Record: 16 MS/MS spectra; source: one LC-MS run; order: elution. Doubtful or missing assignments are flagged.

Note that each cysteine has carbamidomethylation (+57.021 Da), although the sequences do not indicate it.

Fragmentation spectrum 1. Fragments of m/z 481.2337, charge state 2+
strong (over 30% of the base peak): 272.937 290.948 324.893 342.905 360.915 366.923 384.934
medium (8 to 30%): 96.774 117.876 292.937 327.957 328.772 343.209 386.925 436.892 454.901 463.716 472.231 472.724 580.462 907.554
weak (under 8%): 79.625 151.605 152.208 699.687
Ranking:
1. QHTHDAPR	0.60
Fragment matches:
343.209,y3
472.231,prec-H2O++
472.724,prec-NH3++

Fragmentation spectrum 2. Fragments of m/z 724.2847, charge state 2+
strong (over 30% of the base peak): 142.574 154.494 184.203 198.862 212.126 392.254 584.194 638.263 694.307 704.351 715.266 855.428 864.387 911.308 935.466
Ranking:
1. GDGCGHCAACNLR	0.90
Mods: only the fixed ones | Molecular formula: C53H86N22O20S3 | Backbone bonds with an ion: 3 of 12 | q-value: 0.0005 | Source protein: 7-cyano-7-deazaguanine synthase (queC, Q8XE52)
Fragment matches:
584.194,b6
638.263,y11++
704.351,y6
715.266,prec-H2O++
864.387,y7

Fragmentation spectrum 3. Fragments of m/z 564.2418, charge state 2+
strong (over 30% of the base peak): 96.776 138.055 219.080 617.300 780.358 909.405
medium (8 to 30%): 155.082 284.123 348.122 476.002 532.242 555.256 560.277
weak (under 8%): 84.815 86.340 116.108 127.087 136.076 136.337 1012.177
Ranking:
1. AM(+15.99)EYGAENAR	0.90
Mods: oxidation on M2 | Molecular formula: C45H70N14O18S | Backbone bonds with an ion: 4 of 9 | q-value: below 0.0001 | Source protein: Argininosuccinate synthase (argG, Q8X9M0)
Fragment matches:
136.076,immonium Y
155.082,b2-CH4SO
219.080,b2
284.123,b3-CH4SO
348.122,b3
532.242,prec-CH4SO++
560.277,y5
617.300,y6
780.358,y7
909.405,y8

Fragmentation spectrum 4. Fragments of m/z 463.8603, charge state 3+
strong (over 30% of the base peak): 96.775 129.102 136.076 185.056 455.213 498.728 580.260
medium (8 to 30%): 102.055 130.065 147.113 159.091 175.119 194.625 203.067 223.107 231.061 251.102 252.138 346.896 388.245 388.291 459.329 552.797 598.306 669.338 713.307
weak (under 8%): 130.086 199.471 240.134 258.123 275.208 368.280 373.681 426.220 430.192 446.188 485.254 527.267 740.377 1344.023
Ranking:
1. DDYSYNEDGRR	0.99
Mods: none | Molecular formula: C56H80N18O24 | Backbone bonds with an ion: 7 of 10 | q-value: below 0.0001 | Source protein: Colicin I receptor (cirA, P17315)
Fragment matches:
102.055,immonium E
136.076,immonium Y
175.119,y1
194.625,y3++
203.067,a2
223.107,int YS-CO
231.061,b2
251.102,int YS
252.138,y4++
373.681,y6++
388.245,y3
455.213,y7++
485.254,y4-H2O
498.728,y8++
580.260,y9++

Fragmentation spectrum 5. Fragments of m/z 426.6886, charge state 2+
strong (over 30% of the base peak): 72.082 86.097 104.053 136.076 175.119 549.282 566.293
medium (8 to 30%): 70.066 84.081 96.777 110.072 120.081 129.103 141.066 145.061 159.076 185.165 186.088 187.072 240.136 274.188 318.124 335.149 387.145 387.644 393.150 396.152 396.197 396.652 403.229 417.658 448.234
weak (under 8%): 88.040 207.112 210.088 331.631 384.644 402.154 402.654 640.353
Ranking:
1. DGMTICR	0.99
Mods: only the fixed ones | Molecular formula: C32H57N11O12S2 | Backbone bonds with an ion: 4 of 6 | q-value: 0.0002 | Source protein: Transcriptional regulatory protein RstA (rstA, P52108)
Fragment matches:
86.097,immonium L/I
88.040,a1
104.053,immonium M
145.061,a2
175.119,y1
318.124,y2-NH3
335.149,y2
448.234,y3
549.282,y4

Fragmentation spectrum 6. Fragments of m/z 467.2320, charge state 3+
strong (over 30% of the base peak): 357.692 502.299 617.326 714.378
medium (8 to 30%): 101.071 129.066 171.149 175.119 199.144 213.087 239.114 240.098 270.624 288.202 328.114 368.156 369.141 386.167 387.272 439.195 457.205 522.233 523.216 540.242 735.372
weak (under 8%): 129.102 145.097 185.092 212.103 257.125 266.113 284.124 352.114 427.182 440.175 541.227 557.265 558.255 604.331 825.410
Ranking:
1. QQEATQPDDVIR	0.99
Mods: none | Molecular formula: C57H94N18O23 | Backbone bonds with an ion: 10 of 11 | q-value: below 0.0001 | Source protein: Uncharacterized protein YncE (yncE, Q8X9X2)
Fragment matches:
101.071,a1
175.119,y1
185.092,int PD-CO
213.087,int PD
239.114,b2-H2O
240.098,b2-NH3
257.125,b2
288.202,y2
328.114,int PDD
357.692,y6++
368.156,b3-H2O
369.141,b3-NH3
386.167,b3
387.272,y3
427.182,int PDDV
439.195,b4-H2O
440.175,b4-NH3
457.205,b4
502.299,y4
540.242,b5-H2O
541.227,b5-NH3
558.255,b5
617.326,y5
714.378,y6
825.410,y7-NH3

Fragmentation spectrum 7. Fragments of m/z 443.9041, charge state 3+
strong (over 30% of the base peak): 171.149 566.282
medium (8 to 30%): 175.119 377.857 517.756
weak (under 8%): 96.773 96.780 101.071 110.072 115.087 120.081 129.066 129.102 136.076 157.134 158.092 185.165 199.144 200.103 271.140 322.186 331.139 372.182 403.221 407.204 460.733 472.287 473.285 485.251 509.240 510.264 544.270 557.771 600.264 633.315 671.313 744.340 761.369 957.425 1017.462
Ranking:
1. VVPNDREITMR	0.99
Mods: none | Molecular formula: C55H96N18O18S | Backbone bonds with an ion: 6 of 10 | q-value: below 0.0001 | Source protein: Aspartate-semialdehyde dehydrogenase (asd, P0A9R0)
Fragment matches:
158.092,y1-NH3
171.149,a2
175.119,y1
199.144,b2
377.857,y9+++
403.221,y6++
407.204,y3
460.733,y7++
509.240,y8-NH3++
517.756,y8++
557.771,y9-NH3++
566.282,y9++
Further peaks fit a co-eluting peptide: GAAAQAVQCANIR (3+, m/z 443.89): b2 129.066, b3 200.103, b4 271.140, y4 473.285, y5 633.315, y6 761.369

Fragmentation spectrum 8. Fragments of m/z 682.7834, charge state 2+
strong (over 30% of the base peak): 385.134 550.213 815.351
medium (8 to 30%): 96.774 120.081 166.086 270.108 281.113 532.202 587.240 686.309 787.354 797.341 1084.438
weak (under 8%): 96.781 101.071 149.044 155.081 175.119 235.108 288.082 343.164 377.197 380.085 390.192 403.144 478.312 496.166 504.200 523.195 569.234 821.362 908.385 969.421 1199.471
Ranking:
1. ERGEDVEPGDDF	0.99
Mods: none | Molecular formula: C56H81N15O25 | Backbone bonds with an ion: 6 of 11 | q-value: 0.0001 | Source protein: Coupling protein TraD (traD, P09130)
Fragment matches:
120.081,immonium F
155.081,int PG
166.086,y1
270.108,int PGD
281.113,y2
288.082,int GDD
385.134,int PGDD
532.202,y5-H2O
550.213,y5
569.234,b5-H2O
587.240,b5
686.309,b6
787.354,a7
797.341,b7-H2O
815.351,b7
969.421,b9
1199.471,b11

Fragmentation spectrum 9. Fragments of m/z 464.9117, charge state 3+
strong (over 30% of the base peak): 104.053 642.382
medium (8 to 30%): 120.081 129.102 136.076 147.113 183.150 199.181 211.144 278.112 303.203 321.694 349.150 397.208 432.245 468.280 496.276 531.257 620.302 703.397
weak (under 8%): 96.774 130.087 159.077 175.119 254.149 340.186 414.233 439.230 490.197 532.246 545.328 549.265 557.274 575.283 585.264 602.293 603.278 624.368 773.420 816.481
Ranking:
1. ASIYNAMPLEGVK	0.99
Mods: none | Molecular formula: C62H101N15O19S | Backbone bonds with an ion: 8 of 12 | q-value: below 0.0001 | Source protein: Phosphoserine aminotransferase (serC, Q8XEA7)
Fragment matches:
104.053,immonium M
129.102,y1-H2O
130.087,y1-NH3
136.076,immonium Y
147.113,y1
159.077,b2
183.150,int PL-CO
211.144,int PL
254.149,b3-H2O
278.112,int YN
303.203,y3
321.694,y6++
340.186,int PLE
349.150,int YNA
397.208,int PLEG
414.233,y4-H2O
432.245,y4
496.276,int PLEGV
531.257,b5-H2O
545.328,y5
549.265,b5
602.293,b6-H2O
603.278,b6-NH3
620.302,b6
624.368,y6-H2O
642.382,y6
773.420,y7

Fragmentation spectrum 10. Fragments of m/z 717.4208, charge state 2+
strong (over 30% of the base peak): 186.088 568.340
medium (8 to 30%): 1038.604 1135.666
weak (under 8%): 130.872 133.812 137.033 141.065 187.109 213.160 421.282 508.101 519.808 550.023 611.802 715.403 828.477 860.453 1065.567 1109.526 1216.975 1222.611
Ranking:
1. ANLPPLLSVPVGEK	0.90
Mods: none | Molecular formula: C66H112N16O19 | Backbone bonds with an ion: 5 of 13 | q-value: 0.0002 | Source protein: Sigma-E factor regulatory protein RseB (rseB, P0AFY0)
Fragment matches:
186.088,b2
187.109,int SV
421.282,int LPPL
519.808,y10++
568.340,y11++
715.403,y7
828.477,y8
1038.604,y10
1135.666,y11

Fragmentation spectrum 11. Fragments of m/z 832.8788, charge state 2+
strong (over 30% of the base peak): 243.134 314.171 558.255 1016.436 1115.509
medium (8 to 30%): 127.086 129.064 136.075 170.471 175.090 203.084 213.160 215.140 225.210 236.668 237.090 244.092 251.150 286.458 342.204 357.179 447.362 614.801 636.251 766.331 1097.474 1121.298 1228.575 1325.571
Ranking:
1. LDQMEQDGVVLEAMS	0.90
Mods: none | Molecular formula: C68H113N17O27S2 | Backbone bonds with an ion: 5 of 14 | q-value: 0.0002 | Source protein: Transcriptional repressor MprA (mprA, P0ACS1)
Fragment matches:
237.090,y2
314.171,int LEA
342.204,int VLE
357.179,b3
1016.436,b9
1097.474,b10-H2O
1115.509,b10
1228.575,b11

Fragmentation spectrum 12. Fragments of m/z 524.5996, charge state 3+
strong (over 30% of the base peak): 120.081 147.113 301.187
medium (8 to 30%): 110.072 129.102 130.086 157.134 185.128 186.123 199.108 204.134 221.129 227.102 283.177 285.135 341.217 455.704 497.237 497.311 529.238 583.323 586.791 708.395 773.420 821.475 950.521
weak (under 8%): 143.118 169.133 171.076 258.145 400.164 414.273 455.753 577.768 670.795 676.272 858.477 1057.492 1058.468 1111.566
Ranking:
1. QSALDFHEFPVPGK	0.90
Mods: none | Molecular formula: C73H106N18O21 | Backbone bonds with an ion: 6 of 13 | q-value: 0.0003 | Source protein: NADP-dependent malic enzyme (maeB, P76558)
Fragment matches:
110.072,immonium H
120.081,immonium F
129.102,y1-H2O
130.086,y1-NH3
147.113,y1
157.134,int AL-CO
185.128,int AL
186.123,y2-H2O
204.134,y2
283.177,y3-H2O
285.135,int FH
301.187,y3
400.164,int DFH
455.704,b8-H2O++
497.237,b5-H2O
497.311,y5
529.238,b9-H2O++
577.768,b10-H2O++
586.791,y10++
773.420,y7
1058.468,b9-NH3

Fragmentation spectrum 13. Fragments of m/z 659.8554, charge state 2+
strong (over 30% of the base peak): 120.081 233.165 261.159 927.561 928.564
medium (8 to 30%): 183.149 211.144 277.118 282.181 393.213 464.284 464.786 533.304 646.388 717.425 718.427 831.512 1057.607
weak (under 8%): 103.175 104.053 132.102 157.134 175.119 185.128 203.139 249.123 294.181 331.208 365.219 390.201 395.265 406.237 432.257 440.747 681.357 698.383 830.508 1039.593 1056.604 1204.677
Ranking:
1. QTQINLLSSMAI	0.90
Mods: none | Molecular formula: C56H99N15O19S | Backbone bonds with an ion: 3 of 11 | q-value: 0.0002 | Source protein: Glutaredoxin 2 (grxB, P0AC61)
Fragment matches:
104.053,immonium M
132.102,y1
185.128,y2-H2O
203.139,y2
681.357,b6-NH3
698.383,b6
Further peaks fit a co-eluting peptide: IFEPLALTTGVR (2+, m/z 658.88): y1 175.119, b2 261.159, y3 331.208, b3 390.201, y4 432.257, y5 533.304, y6 646.388, y7 717.425, y8 830.508, y9 927.561, y10 1056.604

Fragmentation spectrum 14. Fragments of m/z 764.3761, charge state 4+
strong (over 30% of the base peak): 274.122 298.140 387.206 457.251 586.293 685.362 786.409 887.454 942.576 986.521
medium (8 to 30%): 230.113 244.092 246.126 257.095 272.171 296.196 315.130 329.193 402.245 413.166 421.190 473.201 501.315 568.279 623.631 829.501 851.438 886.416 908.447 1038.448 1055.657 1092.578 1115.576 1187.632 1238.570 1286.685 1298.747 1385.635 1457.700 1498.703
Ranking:
1. ICLFTVSDDGHLVAQDPAEVTTVEGAGPR	0.90
Mods: only the fixed ones | Molecular formula: C131H208N36O46S | Backbone bonds with an ion: 13 of 28 | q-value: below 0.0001 | Source protein: 6-phosphogluconolactonase (pgl, Q8X926)
Fragment matches:
244.092,int QD
246.126,a2
272.171,y2
274.122,b2
298.140,int PAE
315.130,int AQD
329.193,y3
387.206,b3
413.166,int DPAE
421.190,int CLF
457.251,y5
568.279,y6-H2O
586.293,y6
685.362,y7
786.409,y8
886.416,b16++
887.454,y9
986.521,y10
1115.576,y11
1457.700,b13

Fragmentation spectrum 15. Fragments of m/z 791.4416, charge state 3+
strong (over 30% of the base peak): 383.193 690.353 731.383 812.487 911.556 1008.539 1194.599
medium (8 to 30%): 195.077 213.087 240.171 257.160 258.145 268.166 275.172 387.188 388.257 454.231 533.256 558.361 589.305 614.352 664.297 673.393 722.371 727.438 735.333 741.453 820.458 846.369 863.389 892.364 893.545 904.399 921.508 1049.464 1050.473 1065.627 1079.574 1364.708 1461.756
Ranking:
1. IALKSEVAVPGIDASTFDGIIQK	0.99
Mods: none | Molecular formula: C107H178N26O34 | Backbone bonds with an ion: 14 of 22 | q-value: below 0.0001 | Source protein: Peroxiredoxin OsmC (osmC, P0C0L2)
Fragment matches:
257.160,y2-H2O
258.145,y2-NH3
268.166,int AVP
275.172,y2
383.193,int PGID
387.188,int SEVA
388.257,y3
454.231,int PGIDA
558.361,y5
673.393,y6
722.371,y14-H2O++
731.383,y14++
741.453,b7
812.487,b8
820.458,y7
893.545,b9-H2O
911.556,b9
921.508,y8
1008.539,y9
1065.627,b11
1079.574,y10
1194.599,y11
1364.708,y13
1461.756,y14

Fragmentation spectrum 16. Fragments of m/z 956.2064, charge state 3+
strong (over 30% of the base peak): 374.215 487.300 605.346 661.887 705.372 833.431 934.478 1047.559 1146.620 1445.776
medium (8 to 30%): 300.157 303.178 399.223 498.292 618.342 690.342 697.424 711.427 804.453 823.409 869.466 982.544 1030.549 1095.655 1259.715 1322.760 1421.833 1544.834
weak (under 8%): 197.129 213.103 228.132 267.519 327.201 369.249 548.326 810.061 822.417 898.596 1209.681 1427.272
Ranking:
1. VAVEKVDQLINLVGELVITQSMLAQR	0.98
Mods: none | Molecular formula: C126H220N34O39S | Backbone bonds with an ion: 17 of 25 | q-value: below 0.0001 | Source protein: Chemotaxis protein CheA (cheA, P07363)
Fragment matches:
228.132,int IN
300.157,int AVE
303.178,y2
327.201,int NLV
374.215,y3
399.223,b4
487.300,y4
548.326,b10++
605.346,b11++
618.342,y5
661.887,b12++
705.372,y6
711.427,b13++
804.453,b15++
833.431,y7
869.466,b8
934.478,y8
982.544,b9
1030.549,y9-NH3
1047.559,y9
1095.655,b10
1146.620,y10
1209.681,b11
1259.715,y11
1322.760,b12
1421.833,b13
1445.776,y13
1544.834,y14

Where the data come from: The study's record names Escherichia coli and Bacillus subtilis subsp. subtilis 6051-HGW. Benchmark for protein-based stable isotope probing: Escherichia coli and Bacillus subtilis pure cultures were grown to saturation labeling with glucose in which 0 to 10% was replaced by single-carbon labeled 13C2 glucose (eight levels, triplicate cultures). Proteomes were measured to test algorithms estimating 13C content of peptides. Sample details: strain: K12; material: cells; medium: M9 minimal medium with glucose; treatment: glucose-2-13C labeling; dose: 0% 13C2 glucose (natural abundance). Digestion enzyme: trypsin. The measurements used Q Exactive Plus as the mass spectrometer and HCD for fragmentation.